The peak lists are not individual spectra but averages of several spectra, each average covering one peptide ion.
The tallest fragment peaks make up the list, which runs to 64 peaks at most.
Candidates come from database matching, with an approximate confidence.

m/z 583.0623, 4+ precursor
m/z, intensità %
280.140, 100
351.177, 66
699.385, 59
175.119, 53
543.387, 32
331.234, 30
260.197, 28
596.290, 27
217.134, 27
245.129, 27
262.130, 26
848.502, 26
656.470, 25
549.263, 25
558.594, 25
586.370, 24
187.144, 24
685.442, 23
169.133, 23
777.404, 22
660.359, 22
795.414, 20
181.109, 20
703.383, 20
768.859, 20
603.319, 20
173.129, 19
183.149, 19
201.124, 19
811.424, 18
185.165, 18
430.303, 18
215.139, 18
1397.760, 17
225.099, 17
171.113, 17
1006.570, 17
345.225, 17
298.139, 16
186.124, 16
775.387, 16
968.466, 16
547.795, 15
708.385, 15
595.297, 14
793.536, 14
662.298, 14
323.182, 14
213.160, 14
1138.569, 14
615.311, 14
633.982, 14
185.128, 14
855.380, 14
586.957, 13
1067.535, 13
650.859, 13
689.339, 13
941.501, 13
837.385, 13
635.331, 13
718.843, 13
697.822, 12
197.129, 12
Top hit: AAHAPFISHPAEFC[Carbamidomethyl]HLLVALK, 99%
PTMs: carbamidomethylation on C14; Elemental formula: C109H165N29O26S; Bonds covered: 15 of 20; Protein match: Pimeloyl-[acyl-carrier protein] methyl ester esterase (bioH, P13001); Residues: 233-253; Protein's organism: Escherichia coli; Order not fixed by the main ion series: A1-H3, A11-E12, F13-C14, L20-K21
Matched peaks: 280.140 -> b3, 351.177 -> b4, 699.385 -> y12++, 543.387 -> y5, 331.234 -> y3, 260.197 -> y2, 596.290 -> b16+++, 217.134 -> int PF-CO, 245.129 -> int PF, 262.130 -> b3-H2O, 656.470 -> y6, 558.594 -> b15+++, 777.404 -> b8-H2O, 660.359 -> y17+++, 795.414 -> b8, 768.859 -> b14++, 173.129 -> int IS-CO, 201.124 -> int IS, 811.424 -> y14++, 185.165 -> int LV-CO, 430.303 -> y4, 1397.760 -> y12, 225.099 -> int SH, 171.113 -> int VA, 298.139 -> int PAE, 708.385 -> b7, 595.297 -> b6, 793.536 -> y7, 323.182 -> a4, 213.160 -> int LV, 615.311 -> b12++, 633.982 -> b17+++, 185.128 -> int AL, 650.859 -> y11++, 941.501 -> y16++, 837.385 -> b15++

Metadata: The sample was taken from Escherichia coli. How were the ions fragmented? By HCD.